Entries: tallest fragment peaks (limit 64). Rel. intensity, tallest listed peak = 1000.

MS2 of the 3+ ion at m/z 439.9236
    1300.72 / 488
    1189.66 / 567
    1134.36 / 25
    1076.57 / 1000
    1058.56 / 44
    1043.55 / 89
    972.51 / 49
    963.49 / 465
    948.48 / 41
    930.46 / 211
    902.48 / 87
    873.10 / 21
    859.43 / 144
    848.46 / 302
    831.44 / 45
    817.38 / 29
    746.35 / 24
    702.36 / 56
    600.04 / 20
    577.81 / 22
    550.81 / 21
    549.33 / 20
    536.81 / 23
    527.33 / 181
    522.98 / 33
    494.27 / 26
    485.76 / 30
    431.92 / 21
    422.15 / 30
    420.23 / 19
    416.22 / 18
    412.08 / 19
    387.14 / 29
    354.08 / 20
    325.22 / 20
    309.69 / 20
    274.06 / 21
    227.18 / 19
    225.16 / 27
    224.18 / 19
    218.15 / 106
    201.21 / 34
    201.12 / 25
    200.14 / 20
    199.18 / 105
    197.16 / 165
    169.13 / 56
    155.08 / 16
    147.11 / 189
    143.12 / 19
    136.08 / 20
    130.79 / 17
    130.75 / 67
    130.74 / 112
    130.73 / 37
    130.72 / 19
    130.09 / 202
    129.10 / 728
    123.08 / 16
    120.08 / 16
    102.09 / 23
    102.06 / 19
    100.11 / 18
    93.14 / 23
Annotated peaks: 147.11 [y1], 218.15 [y2], 309.69 [y5^2], 848.46 [y7], 963.49 [y8], 1076.57 [y9], 1189.66 [y10], 494.27 [b8^2], 550.81 [b9^2], 129.10 [y1-18], 130.09 [y1-17], 200.14 [y2-18], 201.12 [y2-17], 831.44 [y7-17], 416.22 [y7-17^2], 1058.56 [y9-18], 224.18 [b2-18], 225.16 [b2-17], 169.13 [b3-18^2], 420.23 [b7-17^2], 485.76 [b8-17^2], 577.81 [b10-17^2], 199.18 [internal-IL-28], 227.18 [internal-IL], 102.06 [imm. E]
What it could be:
#1 KILDTERMLAK (99%)
Chemical formula: C57H104N16O17S; Precursor mass error: +0.3 ppm; Share of listed intensity explained: 64%; Bonds covered: 8 of 10; Species: Homo sapiens; Measured neutral mass: 1316.749 Da; Order not fixed by the main ion series: T5-E6, R7-M8

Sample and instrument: The biological material was derived from Homo sapiens. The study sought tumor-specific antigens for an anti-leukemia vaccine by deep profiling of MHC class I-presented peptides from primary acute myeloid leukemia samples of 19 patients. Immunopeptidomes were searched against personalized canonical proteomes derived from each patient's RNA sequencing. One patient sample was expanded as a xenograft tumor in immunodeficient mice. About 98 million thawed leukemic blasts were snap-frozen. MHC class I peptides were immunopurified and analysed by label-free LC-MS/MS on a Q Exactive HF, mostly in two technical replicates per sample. Experimental condition: material: leukemic blasts; clinical group: acute myeloid leukemia; extract: MHC class I peptides. The analysis was done without digesting the sample with a protease. Instrument: Q Exactive HF.